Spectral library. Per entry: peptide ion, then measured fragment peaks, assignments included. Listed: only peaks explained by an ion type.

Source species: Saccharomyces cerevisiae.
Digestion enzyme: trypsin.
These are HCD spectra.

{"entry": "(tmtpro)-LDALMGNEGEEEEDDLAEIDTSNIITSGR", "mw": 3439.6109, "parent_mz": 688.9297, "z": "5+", "productMz": [201.087,215.139,217.081,241.081,259.092,301.113,319.172,360.104,390.303,418.299,420.220,533.304,533.327,604.363,646.388,717.447,760.431,847.463,848.485,905.507,948.510,1045.526,1063.536,1148.594,1176.619,1317.632], "i": [12,9,10,9,11,5,16,7,10,15,69,66,16,55,15,100,13,17,35,19,20,7,38,11,12,5], "label": ["internal AE","internal IT","internal DT","internal EE-H2O","internal EE","internal GNE","y3","internal EDD","a1","b1","y4","y5","b2","b3","y6","b4","y7","y8","b5","b6","y9","y10-H2O","y10","b8","y11","b10-NH3"]}
Assignment confidence: 99%

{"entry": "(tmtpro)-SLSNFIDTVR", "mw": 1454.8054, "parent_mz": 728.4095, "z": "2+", "productMz": [120.080,158.092,175.118,257.160,274.187,305.214,375.234,392.246,490.261,505.330,592.362,706.404,719.404,750.413,825.479,853.473,864.455,951.487,966.557,1064.569,1081.582,1164.621], "i": [12,7,39,6,6,6,100,12,13,10,8,34,8,6,5,31,5,14,9,14,25,7], "label": ["F immonium","y1-NH3","y1","y2-NH3","y2","cleaved tag","y3","b1","y4","b2","b3","b4","prec-H2O++","y6","a5","b5","y7","y8","b6","y9","b7","b8-H2O"]}
Assignment confidence: 99%

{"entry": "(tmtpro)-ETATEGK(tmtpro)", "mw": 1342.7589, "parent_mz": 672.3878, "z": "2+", "productMz": [305.214,434.257,451.320,508.341,535.305,578.347,606.341,637.383,663.383,707.388,738.431,809.468,836.431,893.452,910.514], "i": [42,100,46,86,47,22,43,45,24,51,52,27,95,48,82], "label": ["cleaved tag","b1","y1","y2","b2","a3","b3","y3","prec-H2O++","b4","y4","y5","b5","b6","y6"]}
Assignment confidence: 99%